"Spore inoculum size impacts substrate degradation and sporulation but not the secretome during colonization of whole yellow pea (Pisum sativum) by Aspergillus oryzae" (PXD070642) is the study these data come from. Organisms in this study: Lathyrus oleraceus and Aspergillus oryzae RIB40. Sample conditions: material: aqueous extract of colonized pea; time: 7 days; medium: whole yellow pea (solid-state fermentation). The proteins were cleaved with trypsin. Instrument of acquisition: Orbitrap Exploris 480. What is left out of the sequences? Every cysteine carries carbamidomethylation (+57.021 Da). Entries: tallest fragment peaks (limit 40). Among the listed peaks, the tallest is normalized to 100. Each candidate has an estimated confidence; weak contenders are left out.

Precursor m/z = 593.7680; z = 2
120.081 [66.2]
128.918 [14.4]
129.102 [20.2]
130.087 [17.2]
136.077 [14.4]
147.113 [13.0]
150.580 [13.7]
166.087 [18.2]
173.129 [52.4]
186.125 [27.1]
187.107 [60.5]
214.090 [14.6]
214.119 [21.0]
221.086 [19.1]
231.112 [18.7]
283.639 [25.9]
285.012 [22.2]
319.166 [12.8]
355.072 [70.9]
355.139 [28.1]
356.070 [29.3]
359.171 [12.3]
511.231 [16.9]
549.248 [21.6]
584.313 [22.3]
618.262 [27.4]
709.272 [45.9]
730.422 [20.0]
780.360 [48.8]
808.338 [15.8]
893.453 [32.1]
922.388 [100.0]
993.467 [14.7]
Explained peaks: {"b7": 922.388, "Imm-F": 120.081, "b5": 709.272, "b5^2": 355.139, "b4": 549.248, "y1": 166.087, "b8^2": 511.231, "b6": 808.338, "Imm-Y": 136.077}
First choice: RDYNCVNVF
Posterior probability: 0.98
Modified residues: only the fixed ones
Matched intensity: 34%
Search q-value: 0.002
Species: Aspergillus oryzae
Termini: one end was not made by the enzyme
Order not shown by the fragments: R1-N4